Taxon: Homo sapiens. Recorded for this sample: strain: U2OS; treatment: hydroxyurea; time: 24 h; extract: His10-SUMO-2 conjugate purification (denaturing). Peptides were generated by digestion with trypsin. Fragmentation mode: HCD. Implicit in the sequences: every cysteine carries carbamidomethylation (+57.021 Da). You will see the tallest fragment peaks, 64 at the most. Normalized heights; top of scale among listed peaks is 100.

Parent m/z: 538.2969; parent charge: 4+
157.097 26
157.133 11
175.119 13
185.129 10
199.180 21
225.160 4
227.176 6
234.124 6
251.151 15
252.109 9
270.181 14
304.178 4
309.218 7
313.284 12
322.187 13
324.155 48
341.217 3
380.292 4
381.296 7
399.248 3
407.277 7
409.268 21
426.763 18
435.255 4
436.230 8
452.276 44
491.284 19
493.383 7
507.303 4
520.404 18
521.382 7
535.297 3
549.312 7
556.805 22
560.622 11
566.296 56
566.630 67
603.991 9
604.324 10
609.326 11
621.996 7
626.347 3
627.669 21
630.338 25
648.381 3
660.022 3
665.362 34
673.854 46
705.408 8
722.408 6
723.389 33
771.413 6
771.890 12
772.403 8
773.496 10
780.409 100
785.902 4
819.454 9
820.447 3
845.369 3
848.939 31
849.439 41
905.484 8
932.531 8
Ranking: {"(+43.01)-LLALHNVSFMELLSAHRR": "firm, 99%"}
Mods: carbamylation on the N-terminus | Chemical formula: C95H156N30O25S | Calculated mass: 2149.1579 Da | Precursor error: +0.3 ppm | Backbone bonds with an ion: 13 of 17 | Protein match: Protein PML (PML, P29590) | Protein positions: 797-814 | Neutral mass: 2149.158 Da
Annotated peaks: 175.119 [y1], 626.347 [y5], 426.763 [y7++], 491.284 [y8++], 556.805 [y9++], 630.338 [y10++], 673.854 [y11++], 723.389 [y12++], 780.409 [y13++], 848.939 [y14++], 566.296 [y14+++], 905.484 [y15++], 603.991 [y15+++], 627.669 [y16+++], 665.362 [y17+++], 157.097 [b1], 270.181 [b2], 341.217 [b3], 705.408 [b6], 609.326 [y5-NH3], 722.408 [y6-NH3], 771.890 [y13-NH3++], 157.133 [internal LA-CO], 185.129 [internal LA], 199.180 [internal LL-CO], 227.176 [internal LL], 251.151 [internal LH], 252.109 [internal HN], 322.187 [internal ALH], 436.230 [internal ALHN], 566.630 [y14+++ isotope], 604.324 [y15+++ isotope], 849.439 [y14++ isotope]